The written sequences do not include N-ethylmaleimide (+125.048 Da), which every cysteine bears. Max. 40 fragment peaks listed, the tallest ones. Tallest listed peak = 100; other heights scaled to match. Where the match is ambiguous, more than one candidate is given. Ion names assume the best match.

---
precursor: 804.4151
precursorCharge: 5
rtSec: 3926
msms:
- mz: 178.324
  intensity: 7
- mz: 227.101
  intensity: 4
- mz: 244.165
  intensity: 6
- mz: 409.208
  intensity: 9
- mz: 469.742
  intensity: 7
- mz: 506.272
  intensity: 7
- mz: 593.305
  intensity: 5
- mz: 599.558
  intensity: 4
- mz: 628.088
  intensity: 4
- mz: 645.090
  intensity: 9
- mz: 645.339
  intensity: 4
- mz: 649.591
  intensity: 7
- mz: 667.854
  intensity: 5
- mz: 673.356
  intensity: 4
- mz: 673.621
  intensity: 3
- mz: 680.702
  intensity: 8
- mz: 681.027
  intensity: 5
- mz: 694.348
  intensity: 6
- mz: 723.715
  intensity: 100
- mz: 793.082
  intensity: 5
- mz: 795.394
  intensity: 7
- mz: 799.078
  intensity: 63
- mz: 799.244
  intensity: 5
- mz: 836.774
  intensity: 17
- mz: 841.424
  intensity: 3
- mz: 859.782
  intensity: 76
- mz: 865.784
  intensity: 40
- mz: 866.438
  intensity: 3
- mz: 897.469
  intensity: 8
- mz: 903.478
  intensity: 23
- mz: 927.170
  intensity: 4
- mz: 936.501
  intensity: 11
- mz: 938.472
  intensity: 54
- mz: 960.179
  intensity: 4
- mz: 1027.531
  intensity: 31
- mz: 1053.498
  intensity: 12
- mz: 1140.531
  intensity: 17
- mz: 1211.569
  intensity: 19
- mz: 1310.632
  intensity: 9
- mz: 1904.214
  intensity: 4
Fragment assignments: 723.715 = b21+++; 799.078 = b23+++; 938.472 = y8+; 865.784 = b25+++; 1027.531 = b30+++; 903.478 = b26+++; 1211.569 = y11+; 1140.531 = y10+; 836.774 = b24+++; 1053.498 = y9+; 936.501 = b27+++; 1310.632 = y12+; 680.702 = b20+++; 469.742 = y8++; 506.272 = y4+; 694.348 = y6+; 593.305 = y5+; 960.179 = b28+++; 227.101 = internal EP; 841.424 = y7+
Call: NPSARPAVRPNRPQTAPAASEPELSIVASDPFTSPAYR
Assignment confidence: very likely
Molecular formula: C175H277N53O56; Mass error: -1.6 ppm; Intensity explained: 71%; Backbone bonds with an ion: 14 of 37; Source protein: DUF7923 domain-containing protein (FGENESH: predicted gene_2.144, A0A0K3C5Z2); Observed mass: 4017.039 Da; Residues the ladder does not order: N1-S20, P22-E23, P35-R38

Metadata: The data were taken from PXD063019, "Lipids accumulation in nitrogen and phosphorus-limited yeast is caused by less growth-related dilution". Species listed for the study: Yarrowia lipolytica and Rhodotorula toruloides. The sample: strain: IFO0880; material: cells; method: label-free data-dependent acquisition, Orbitrap Fusion Lumos. Digest: trypsin. Tandem mass spectra were obtained by HCD.